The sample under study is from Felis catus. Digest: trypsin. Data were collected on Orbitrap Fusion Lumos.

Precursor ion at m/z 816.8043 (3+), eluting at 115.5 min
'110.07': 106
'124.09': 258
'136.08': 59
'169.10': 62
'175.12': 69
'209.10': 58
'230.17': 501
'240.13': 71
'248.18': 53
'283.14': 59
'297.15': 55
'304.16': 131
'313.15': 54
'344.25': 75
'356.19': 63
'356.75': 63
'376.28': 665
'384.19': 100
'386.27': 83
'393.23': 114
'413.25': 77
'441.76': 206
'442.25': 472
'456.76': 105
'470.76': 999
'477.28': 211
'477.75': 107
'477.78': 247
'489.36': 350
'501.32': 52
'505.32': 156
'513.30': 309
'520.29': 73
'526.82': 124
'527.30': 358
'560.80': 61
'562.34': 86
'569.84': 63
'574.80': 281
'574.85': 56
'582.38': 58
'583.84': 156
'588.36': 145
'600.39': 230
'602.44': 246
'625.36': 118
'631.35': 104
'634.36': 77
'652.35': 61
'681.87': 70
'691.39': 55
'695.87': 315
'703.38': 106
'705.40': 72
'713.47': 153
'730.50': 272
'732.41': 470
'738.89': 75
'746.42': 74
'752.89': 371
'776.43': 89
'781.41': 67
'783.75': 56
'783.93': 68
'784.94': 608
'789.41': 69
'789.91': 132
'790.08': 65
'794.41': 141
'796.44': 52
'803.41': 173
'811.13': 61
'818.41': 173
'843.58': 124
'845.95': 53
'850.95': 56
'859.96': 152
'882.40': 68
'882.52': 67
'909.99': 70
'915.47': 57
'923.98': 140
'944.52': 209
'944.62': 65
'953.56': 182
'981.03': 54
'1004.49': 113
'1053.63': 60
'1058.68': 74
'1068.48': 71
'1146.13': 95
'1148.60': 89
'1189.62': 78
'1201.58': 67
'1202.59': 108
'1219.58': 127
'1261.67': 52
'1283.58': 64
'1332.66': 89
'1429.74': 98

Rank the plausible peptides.
[TMT6plex]-RPPGGPGGGGELENTLQLIK[TMT6plex]
Confidence: 99%
Not ruled out: none close

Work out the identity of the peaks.
230.17 whole tag
376.28 y1
386.27 b1
489.36 y2
574.80 b11^2
602.44 y3
631.35 b12^2
695.87 b13^2
713.47 y4-17
730.50 y4
752.89 b14^2
794.41 b15-18^2
803.41 b15^2
811.13 parent-17^3
843.58 y5
850.95 b16-18^2
859.96 b16^2
915.47 b17-17^2
923.98 b17^2
944.52 b9-18
944.62 y6
1058.68 y7
1148.60 b11
Probably mixed in: [TMT6plex]-LASVPAGGAVAVSAAPGSAAPAAGSTPAAAEEK[TMT6plex] [z=4] - b3 501.32, y2 505.32, b4 600.39, y3 634.36, y4 705.40, y5 776.43, b8 882.52, b9 953.56, y10 1189.62